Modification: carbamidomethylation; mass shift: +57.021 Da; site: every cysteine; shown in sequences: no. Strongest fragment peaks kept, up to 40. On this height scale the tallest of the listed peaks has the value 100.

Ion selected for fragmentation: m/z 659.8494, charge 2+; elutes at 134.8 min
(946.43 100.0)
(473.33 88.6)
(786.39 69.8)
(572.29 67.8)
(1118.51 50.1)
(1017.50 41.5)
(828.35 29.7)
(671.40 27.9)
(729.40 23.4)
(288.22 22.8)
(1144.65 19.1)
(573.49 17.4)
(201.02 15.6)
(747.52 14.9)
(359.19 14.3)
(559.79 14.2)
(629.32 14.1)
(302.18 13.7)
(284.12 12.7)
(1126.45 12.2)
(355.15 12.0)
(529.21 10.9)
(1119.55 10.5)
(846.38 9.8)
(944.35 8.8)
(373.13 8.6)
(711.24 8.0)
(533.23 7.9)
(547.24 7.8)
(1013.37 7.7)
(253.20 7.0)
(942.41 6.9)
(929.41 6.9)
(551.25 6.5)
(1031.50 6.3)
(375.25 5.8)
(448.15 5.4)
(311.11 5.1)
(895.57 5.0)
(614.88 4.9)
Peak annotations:
201.02  b2
284.12  b3-H2O
288.22  y2
302.18  b3
355.15  b4-H2O
359.19  y3
373.13  b4
473.33  y4
533.23  b5
559.79  y10(2+)
572.29  y5
671.40  y6
729.40  b7-H2O
786.39  y7
828.35  b8-H2O
846.38  b8
929.41  y8-NH3
942.41  b9-H2O
946.43  y8
1013.37  b10-H2O
1017.50  y9
1031.50  b10
1118.51  y10
1119.55  y10 M+1
1126.45  b11-H2O
1144.65  b11
Proposed sequence: TVTACDVVNALR (confidence 99%)
Modified residues: only the fixed ones | Molecular formula: C54H95N17O19S | Theoretical neutral mass: 1317.6711 Da | Matched intensity: 85% | Bond coverage: 10 of 11

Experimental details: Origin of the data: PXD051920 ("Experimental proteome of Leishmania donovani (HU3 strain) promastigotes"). Sample species: Leishmania donovani. The sample: strain: HU3; material: promastigote cells; time: mid-logarithmic growth phase; medium: RPMI with 10% fetal bovine serum and hemin. Protein digestion was performed with trypsin. The peptides were measured on LTQ Orbitrap Velos. Fragment masses are of low resolution, good to about 0.5 m/z.